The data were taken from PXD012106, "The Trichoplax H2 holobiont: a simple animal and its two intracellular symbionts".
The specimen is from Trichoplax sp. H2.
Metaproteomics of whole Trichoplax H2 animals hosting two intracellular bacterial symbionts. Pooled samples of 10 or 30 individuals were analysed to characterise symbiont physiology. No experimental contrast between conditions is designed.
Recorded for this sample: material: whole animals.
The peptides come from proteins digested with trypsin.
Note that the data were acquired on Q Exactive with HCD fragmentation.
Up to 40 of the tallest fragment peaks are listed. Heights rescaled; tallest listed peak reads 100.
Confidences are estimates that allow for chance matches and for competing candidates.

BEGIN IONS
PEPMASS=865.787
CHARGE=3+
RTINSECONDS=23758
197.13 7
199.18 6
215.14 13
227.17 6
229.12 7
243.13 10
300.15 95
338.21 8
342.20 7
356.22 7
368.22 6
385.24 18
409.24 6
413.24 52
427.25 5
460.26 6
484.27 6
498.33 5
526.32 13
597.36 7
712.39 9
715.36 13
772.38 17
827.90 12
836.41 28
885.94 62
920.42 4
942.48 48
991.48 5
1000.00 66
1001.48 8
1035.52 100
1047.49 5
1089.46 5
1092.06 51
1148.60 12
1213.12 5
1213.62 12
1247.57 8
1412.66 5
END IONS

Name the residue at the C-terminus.
It is arginine (R).

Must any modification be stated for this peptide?
Negative.

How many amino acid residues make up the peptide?
A total of 23 residues.

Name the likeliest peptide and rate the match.
AVEILADIVQNPLLGEAEMERER [99%]

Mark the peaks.
1035.52 y18^2, 300.15 b3, 1000.00 y17^2, 885.94 y15^2, 413.24 b4, 1092.06 y19^2, 942.48 y16^2, 836.41 y14^2, 385.24 a4, 772.38 y13^2, 526.32 b5, 215.14 internal-EI-CO, 715.36 y12^2, 827.90 y14-NH3^2, 1148.60 y20^2, 1213.62 y21^2 13C, 243.13 internal-EI, 712.39 b7, 338.21 internal-EIL-H2O, 356.22 internal-EIL, 229.12 internal-VE, 597.36 b6, 227.17 internal-IL, 460.26 y3, 199.18 internal-IL-CO, 1213.12 y21^2, 991.48 y17-NH3^2, 427.25 internal-EILA, 1089.46 y9-NH3, 498.33 a5, 920.42 y7